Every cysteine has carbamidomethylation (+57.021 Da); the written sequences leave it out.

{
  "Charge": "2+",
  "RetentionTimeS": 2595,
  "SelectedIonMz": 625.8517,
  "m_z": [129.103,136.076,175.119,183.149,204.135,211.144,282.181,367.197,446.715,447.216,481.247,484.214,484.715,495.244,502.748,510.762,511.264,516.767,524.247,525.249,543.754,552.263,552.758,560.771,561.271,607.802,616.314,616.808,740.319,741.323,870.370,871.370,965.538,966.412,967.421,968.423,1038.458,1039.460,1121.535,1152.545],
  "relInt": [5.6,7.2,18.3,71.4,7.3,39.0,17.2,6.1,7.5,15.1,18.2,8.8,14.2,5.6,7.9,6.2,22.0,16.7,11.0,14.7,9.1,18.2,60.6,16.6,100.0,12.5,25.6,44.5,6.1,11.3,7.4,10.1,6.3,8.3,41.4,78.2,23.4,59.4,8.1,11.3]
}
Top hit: TIAPSHGIIWR
Reliability: tentative, 60%
Also possible: none found
Explained peaks: 175.119 [y1+]; 965.538 [y8+]

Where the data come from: Sample from Moorella thermoacetica ATCC 39073. Sample conditions: strain: ATCC 39073. Enzymatic digestion was performed using trypsin. Fragmentation: HCD; instrument: Orbitrap Fusion Lumos.